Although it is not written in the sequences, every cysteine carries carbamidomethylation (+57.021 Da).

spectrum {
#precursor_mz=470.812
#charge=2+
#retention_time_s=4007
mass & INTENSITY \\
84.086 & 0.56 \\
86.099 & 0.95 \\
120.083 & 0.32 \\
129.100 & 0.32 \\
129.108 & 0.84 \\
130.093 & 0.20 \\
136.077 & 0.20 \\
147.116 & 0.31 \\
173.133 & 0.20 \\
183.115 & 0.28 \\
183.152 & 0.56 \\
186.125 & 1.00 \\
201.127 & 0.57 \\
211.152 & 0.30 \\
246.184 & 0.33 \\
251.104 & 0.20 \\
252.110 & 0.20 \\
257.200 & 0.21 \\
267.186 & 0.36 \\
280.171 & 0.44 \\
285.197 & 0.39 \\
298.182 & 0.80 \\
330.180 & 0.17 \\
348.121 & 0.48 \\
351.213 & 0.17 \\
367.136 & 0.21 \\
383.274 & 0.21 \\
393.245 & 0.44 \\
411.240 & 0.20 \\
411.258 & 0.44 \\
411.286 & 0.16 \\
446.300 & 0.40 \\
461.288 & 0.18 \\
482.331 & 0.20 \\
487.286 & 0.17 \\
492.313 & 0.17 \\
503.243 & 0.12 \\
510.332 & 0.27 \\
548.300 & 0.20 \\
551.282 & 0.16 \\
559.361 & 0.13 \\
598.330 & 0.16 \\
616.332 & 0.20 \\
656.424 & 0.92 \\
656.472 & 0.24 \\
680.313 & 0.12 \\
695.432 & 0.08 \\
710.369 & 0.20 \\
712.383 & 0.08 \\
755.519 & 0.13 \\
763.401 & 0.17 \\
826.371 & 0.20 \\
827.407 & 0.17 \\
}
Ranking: {"GKVPLSLVK": "50%", "GKVPISLVK": "50%"}
Leucine and isoleucine cannot be told apart here.
Neutral mass: 939.609 Da
Ions assigned, taking the likeliest candidate:
147.116 → y1
246.184 → y2
446.300 → y4
656.424 → y6
755.519 → y7
186.125 → b2
285.197 → b3
695.432 → b7
267.186 → b3-H2O
183.115 → b4-NH3++
257.200 → a3
510.332 → int(PLSLV)
86.099 → imm(L/I)

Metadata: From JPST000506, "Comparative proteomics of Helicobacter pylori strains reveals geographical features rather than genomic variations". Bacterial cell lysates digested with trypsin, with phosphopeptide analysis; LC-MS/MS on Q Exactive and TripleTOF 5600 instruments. The sample: organism: Helicobacter pylori. Proteins were subjected to digestion with trypsin.